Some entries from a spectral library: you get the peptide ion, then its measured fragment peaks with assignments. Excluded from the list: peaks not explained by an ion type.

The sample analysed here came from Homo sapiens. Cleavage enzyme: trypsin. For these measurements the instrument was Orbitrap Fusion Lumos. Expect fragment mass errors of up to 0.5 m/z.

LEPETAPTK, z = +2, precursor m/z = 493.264
129.16	25	y1-H2O
147.15	19	y1
215.19	74	a2
243.24	45	b2
328.22	11	y3-NH3
345.27	40	y3
372.39	74	y7++
416.37	19	y4
517.50	23	y5
646.44	22	y6
647.49	11	y6 iso1
725.55	5	y7-H2O
743.50	100	y7
744.53	37	y7 iso1
855.58	6	y8-NH3
Match confidence: 99%

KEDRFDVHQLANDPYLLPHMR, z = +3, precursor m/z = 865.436
175.15	8	y1
514.50	27	b8++
540.39	53	y4
541.38	13	y4 iso1
578.45	33	b9++
635.03	32	b10++
653.41	24	y5
654.45	7	y5 iso1
670.59	24	b11++
766.58	15	y6
785.23	78	b13++
791.46	22	b6
792.53	9	b6 iso1
890.56	9	b7
902.71	8	y15++
915.12	6	b15++
929.55	7	y7
971.58	4	b16++
1026.65	100	y8
1033.59	4	y17++
1141.61	16	y9
1142.58	6	y9 iso1
1155.75	4	b9
1255.70	13	y10
1326.71	14	y11
1439.82	9	y12
1440.75	7	y12 iso1
1568.81	8	b13
Match confidence: 99%